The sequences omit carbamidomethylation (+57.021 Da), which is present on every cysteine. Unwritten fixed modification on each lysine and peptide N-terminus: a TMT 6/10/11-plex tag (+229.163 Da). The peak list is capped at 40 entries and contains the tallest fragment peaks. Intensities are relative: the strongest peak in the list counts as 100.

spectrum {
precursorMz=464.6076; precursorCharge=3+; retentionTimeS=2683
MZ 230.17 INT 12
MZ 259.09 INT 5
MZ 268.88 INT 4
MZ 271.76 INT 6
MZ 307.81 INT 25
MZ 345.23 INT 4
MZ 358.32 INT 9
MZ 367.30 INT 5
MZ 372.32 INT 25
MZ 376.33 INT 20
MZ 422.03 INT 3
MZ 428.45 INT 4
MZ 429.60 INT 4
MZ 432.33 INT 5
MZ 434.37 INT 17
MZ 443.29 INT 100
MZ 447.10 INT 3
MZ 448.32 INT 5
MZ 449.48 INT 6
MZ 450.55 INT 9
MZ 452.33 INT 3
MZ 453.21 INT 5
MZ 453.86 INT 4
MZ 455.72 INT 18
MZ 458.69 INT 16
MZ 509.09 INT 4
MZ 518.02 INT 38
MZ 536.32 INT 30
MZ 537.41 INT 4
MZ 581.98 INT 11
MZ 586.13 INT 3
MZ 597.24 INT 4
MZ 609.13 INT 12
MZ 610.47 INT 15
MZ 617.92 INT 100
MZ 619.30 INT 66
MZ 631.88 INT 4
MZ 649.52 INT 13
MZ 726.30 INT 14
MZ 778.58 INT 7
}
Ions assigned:
376.33: y1
536.32: y2
268.88: y2 2+
649.52: y3
778.58: y4
307.81: b3 2+
372.32: b4 2+
509.09: b6 2+
358.32: y1-H2O
458.69: parent-H2O 3+
537.41: y2 iso1
Candidate: IRDELCK (very high)
Modifications: only the fixed ones; Molecular formula: C54[13C]8H108N14[15N]2O17S; Precursor error: +0.1 ppm; Share of listed intensity explained: 24%; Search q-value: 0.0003; Protein match: Protein polybromo-1 (PBRM1, Q86U86); Residues: 875-881; Observed mass: 1390.801 Da; Stretches of unproven order: I1-D3

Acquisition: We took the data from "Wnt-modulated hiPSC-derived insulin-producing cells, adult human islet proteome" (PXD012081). The sample analysed here came from Homo sapiens. Recorded for this sample: run type: fraction series; material: hiPSC-derived pancreatic endocrine cells and adult pancreatic islets (mixed in TMT pool); extract: basic pH reversed-phase peptide fraction. Cleavage enzyme: trypsin. Tandem mass spectra were obtained on Orbitrap Fusion by means of CID fragmentation. Fragment m/z values are accurate only to about 0.5.